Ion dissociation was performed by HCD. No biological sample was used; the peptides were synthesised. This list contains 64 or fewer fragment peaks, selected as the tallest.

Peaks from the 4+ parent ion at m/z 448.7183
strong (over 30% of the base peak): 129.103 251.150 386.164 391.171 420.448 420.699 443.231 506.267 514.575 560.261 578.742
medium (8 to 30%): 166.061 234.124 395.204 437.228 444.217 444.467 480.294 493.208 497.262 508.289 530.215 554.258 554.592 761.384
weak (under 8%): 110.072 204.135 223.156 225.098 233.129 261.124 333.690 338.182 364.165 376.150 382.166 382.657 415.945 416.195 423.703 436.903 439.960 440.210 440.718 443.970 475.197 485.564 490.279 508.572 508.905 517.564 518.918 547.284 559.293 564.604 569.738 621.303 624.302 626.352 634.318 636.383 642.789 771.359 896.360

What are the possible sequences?
IHSGLKPYDC[Carbamidomethyl]KEC[Carbamidomethyl]GK - 99%

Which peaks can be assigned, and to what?
110.072 is imm. H, 129.103 is y1-H2O, 204.135 is y2, 223.156 is a2, 225.098 is int. HS, 233.129 is int. PY-CO, 251.150 is b2, 261.124 is int. PY, 338.182 is b3, 364.165 is y3, 376.150 is int. PYD, 382.166 is y6-H2O++, 382.657 is y6-NH3++, 386.164 is y9+++, 391.171 is y6++, 395.204 is b4, 420.448 is y14++++, 420.699 is y14++++ iso1, 444.217 is precursor-H2O++++, 444.467 is precursor-NH3++++, 475.197 is y4-H2O, 480.294 is a5, 485.564 is y12+++, 490.279 is b5-H2O, 493.208 is y4, 497.262 is b9-H2O++, 506.267 is b9++, 508.289 is b5, 514.575 is y13+++, 530.215 is y8++, 560.261 is y14+++, 569.738 is y9-H2O++, 578.742 is y9++, 621.303 is y5, 636.383 is b6, 642.789 is y10++, 771.359 is y13++, 896.360 is y7